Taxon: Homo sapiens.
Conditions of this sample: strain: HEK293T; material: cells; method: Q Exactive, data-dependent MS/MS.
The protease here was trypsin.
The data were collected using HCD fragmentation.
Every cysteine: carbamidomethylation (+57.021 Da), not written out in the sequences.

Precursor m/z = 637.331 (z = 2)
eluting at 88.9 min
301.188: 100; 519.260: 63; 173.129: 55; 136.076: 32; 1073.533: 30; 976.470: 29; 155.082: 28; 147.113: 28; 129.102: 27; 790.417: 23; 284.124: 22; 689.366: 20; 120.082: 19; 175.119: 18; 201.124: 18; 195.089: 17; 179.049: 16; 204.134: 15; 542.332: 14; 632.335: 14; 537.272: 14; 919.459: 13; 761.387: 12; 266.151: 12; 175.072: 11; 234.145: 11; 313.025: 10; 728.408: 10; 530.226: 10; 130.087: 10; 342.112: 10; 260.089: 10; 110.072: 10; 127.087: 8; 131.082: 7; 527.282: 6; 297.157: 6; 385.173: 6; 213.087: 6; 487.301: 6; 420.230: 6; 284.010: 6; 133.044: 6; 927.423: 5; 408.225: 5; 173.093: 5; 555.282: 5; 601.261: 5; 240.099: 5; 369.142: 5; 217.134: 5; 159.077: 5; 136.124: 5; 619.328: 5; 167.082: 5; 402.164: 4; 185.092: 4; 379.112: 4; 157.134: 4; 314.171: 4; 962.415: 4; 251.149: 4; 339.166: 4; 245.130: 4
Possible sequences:
* TVPGETGLPGSMK [strong, 90%]
Modified residues: none
Matched intensity: 41%
Backbone bonds with an ion: 7 of 12
Protein: Mis18-binding protein 1 (MIS18BP1, Q6P0N0)
Location: 325-337
Organism: Homo sapiens
Observed mass: 1272.647 Da
Residues the ladder does not order: T1-V2, G7-L8, P9-M12
Annotated peaks:
| m/z | ion |
|---|---|
| 519.260 | y5 |
| 173.129 | a2 |
| 1073.533 | y11 |
| 976.470 | y10 |
| 147.113 | y1 |
| 129.102 | y1-H2O |
| 790.417 | y8 |
| 284.124 | int PGE |
| 689.366 | y7 |
| 201.124 | b2 |
| 537.272 | y11²⁺ |
| 919.459 | y9 |
| 130.087 | y1-NH3 |
| 385.173 | int PGET |
| 555.282 | int PGETGL |